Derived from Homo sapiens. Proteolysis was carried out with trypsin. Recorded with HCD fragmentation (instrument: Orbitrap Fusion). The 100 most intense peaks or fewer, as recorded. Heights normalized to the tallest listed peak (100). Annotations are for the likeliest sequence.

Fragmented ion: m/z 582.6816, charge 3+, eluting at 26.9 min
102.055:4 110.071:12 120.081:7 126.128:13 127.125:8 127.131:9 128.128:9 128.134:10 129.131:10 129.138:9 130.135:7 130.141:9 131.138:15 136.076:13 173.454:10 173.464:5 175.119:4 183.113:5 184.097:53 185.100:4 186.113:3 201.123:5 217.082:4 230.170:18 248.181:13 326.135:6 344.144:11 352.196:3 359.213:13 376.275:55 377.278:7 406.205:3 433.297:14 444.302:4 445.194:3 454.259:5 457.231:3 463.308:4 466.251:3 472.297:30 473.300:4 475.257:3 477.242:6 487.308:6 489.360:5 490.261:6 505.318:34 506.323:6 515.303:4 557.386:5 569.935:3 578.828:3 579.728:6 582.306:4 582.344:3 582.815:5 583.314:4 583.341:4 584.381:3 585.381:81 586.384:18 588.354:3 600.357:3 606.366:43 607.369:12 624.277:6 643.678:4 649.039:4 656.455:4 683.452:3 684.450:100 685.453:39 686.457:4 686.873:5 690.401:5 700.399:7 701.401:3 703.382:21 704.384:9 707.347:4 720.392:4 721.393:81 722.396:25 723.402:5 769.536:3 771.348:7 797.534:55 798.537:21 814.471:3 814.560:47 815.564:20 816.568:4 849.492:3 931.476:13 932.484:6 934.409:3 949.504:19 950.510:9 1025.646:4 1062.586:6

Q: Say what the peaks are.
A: 376.275 is y1+ +K[TMT6plex]; 505.318 is y2+ +E; 606.366 is y3+ +T; 721.393 is y4+ +D; 949.504 is y5+ +K[Succinyl]; 475.257 is y5++; 1062.586 is y6+ +I; 359.213 is b1+ +[TMT6plex]-E; 472.297 is b2+ +I; 585.381 is b3+ +I; 684.450 is b4+ +V; 797.534 is b5+ +I; 1025.646 is b6+ +K[Succinyl]; 487.308 is y2-H2O+; 588.354 is y3-H2O+; 703.382 is y4-H2O+; 352.196 is y4-H2O++; 466.251 is y5-H2O++; 444.302 is a2+; 557.386 is a3+; 656.455 is a4+; 769.536 is a5+; 217.082 is internal DT; 344.144 is internal K[Succinyl]D; 445.194 is internal K[Succinyl]DT; 457.231 is internal IK[Succinyl]D; 102.055 is imm E; 230.170 is tag ion; 126.128 is reporter; 127.125 is reporter; 127.131 is reporter; 128.128 is reporter; 128.134 is reporter; 129.131 is reporter; 129.138 is reporter; 130.135 is reporter; 130.141 is reporter; 131.138 is reporter; 377.278 is y1+ isotope; 473.300 is b2+ isotope; 506.323 is y2+ isotope; 586.384 is b3+ isotope; 607.369 is y3+ isotope; 685.453 is b4+ isotope; 686.457 is b4+ 2nd isotope; 704.384 is y4-H2O+ isotope; 722.396 is y4+ isotope; 723.402 is y4+ 2nd isotope; 798.537 is b5+ isotope; 950.510 is y5+ isotope

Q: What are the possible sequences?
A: [TMT6plex]-EIIVIK[Succinyl]DTEK[TMT6plex]
Confidence: probable, 90%
Not ruled out: nothing close